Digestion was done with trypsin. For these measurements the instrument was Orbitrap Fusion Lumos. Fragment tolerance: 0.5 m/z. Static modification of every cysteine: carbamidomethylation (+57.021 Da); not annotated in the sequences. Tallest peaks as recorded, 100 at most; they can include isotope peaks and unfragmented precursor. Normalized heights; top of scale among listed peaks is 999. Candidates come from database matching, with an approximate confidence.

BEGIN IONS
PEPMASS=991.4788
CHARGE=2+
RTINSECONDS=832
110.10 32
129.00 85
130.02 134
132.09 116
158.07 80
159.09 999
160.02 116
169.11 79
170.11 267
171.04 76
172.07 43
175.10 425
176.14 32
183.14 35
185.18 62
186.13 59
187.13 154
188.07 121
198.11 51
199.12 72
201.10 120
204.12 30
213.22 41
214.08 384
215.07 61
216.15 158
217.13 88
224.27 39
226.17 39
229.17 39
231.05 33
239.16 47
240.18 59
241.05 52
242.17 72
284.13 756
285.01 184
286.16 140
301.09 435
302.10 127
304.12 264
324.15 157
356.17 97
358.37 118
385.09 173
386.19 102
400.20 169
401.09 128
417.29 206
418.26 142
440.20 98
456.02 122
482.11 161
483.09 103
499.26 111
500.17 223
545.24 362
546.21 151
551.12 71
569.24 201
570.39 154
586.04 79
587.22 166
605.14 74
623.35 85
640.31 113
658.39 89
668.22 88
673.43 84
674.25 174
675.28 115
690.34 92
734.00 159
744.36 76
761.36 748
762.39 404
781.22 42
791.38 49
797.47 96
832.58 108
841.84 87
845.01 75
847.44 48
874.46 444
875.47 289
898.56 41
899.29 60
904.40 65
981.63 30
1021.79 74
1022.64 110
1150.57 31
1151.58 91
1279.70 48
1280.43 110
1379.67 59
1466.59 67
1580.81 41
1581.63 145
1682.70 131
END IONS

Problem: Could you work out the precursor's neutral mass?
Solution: Multiplying (m/z − 1.00728) by 2 gives a neutral mass of 1980.943 Da.

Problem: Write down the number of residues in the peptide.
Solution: Number of residues: 16.

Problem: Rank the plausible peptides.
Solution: WNTDSVEEFLSEKLER
Confidence: 0.99
Alternative assignments: none found

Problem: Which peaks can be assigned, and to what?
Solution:
| m/z | ion |
|---|---|
| 175.10 | y1 |
| 304.12 | y2 |
| 417.29 | y3 |
| 545.24 | y4 |
| 674.25 | y5 |
| 761.36 | y6 |
| 874.46 | y7 |
| 1150.57 | y9 |
| 1279.70 | y10 |
| 640.31 | y10++ |
| 690.34 | y11++ |
| 1580.81 | y13 |
| 841.84 | y14++ |
| 898.56 | y15++ |
| 301.09 | b2 |
| 904.40 | b15++ |
| 158.07 | y1-NH3 |
| 400.20 | y3-NH3 |
| 744.36 | y6-NH3 |
| 284.13 | b2-NH3 |
| 385.09 | b3-NH3 |
| 499.26 | b4-H2O |
| 500.17 | b4-NH3 |
| 587.22 | b5-NH3 |
| 546.21 | y4 isotope |
| 762.39 | y6 isotope |
| 875.47 | y7 isotope |

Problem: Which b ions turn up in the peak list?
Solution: b2 and b15.

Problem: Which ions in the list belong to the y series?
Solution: y1, y2, y3, y4, y5, y6, y7, y9, y10, y11, y13, y14 and y15.

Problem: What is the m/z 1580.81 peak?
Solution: Peak m/z 1580.81 -> y13: the last 13 residues (DSVEEFLSEKLER), charge 1+.